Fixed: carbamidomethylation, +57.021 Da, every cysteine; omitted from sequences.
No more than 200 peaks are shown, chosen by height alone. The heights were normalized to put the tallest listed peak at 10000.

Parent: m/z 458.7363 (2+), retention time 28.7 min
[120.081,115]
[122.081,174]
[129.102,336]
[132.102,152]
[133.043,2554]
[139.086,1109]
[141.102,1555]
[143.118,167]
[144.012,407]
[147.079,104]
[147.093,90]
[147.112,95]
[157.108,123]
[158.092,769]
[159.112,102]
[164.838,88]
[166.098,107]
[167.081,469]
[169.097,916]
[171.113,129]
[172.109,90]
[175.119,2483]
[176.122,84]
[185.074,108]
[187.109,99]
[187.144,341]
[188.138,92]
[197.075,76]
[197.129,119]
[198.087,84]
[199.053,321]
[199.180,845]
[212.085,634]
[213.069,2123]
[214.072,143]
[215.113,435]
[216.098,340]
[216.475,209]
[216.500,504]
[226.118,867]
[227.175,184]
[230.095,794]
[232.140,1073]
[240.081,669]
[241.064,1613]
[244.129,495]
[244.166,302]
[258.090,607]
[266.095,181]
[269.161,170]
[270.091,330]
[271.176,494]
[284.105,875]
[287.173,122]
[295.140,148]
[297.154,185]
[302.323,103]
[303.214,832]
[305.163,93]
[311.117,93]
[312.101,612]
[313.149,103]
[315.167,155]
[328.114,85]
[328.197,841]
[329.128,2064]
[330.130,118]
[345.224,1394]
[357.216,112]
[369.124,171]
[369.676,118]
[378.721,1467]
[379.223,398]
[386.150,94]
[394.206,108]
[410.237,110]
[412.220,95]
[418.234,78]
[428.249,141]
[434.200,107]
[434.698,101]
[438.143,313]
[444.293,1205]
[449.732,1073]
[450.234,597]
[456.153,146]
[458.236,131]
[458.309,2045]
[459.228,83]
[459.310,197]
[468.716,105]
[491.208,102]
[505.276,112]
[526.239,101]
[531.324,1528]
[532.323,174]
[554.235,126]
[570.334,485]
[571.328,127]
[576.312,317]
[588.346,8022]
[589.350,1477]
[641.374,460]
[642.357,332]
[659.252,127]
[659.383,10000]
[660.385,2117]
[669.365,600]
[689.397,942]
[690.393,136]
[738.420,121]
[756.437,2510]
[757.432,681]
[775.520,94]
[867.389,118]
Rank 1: CPAGSVLGR
Posterior probability: 99%
PTMs: only the fixed ones; Formula: C37H65N13O12S; Theoretical neutral mass: 915.4596 Da; Error: -1.7 ppm; Share of listed intensity explained: 70%; Backbone bonds with an ion: 8 of 8; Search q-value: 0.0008; Organism: Mus musculus; Measured neutral mass: 915.458 Da
Assigned peaks: 175.119 (y1+), 232.140 (y2+), 345.224 (y3+), 444.293 (y4+), 531.324 (y5+), 588.346 (y6+), 659.383 (y7+), 756.437 (y8+), 378.721 (y8++), 258.090 (b2+), 329.128 (b3+), 386.150 (b4+), 157.108 (y1-H2O+), 158.092 (y1-NH3+), 215.113 (y2-NH3+), 328.197 (y3-NH3+), 570.334 (y6-H2O+), 641.374 (y7-H2O+), 642.357 (y7-NH3+), 738.420 (y8-H2O+), 240.081 (b2-H2O+), 311.117 (b3-H2O+), 554.235 (b6-H2O+), 133.043 (a1+), 230.095 (a2+), 449.732 (precursor-H2O++), 141.102 (internal PA-CO), 143.118 (internal LG-CO), 159.112 (internal SV-CO), 169.097 (internal PA), 171.113 (internal LG), 187.109 (internal SV), 198.087 (internal AGS-H2O), 216.098 (internal AGS), 226.118 (internal PAG), 244.129 (internal GSV), 313.149 (internal PAGS), 315.167 (internal AGSV), 357.216 (internal GSVL), 412.220 (internal PAGSV), 176.122 (y1+ iso1), 330.130 (b3+ iso1), 379.223 (y8++ iso1), 450.234 (precursor-H2O++ iso1), 532.323 (y5+ iso1), 589.350 (y6+ iso1), 660.385 (y7+ iso1)

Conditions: The sample under study is from Mus musculus. Sample conditions: material: urine; treatment: untreated (before hormone pellet); time: 0 weeks. The protein sample was treated with trypsin for digestion. The peptide ions were fragmented by HCD; the mass spectrometer was Q Exactive.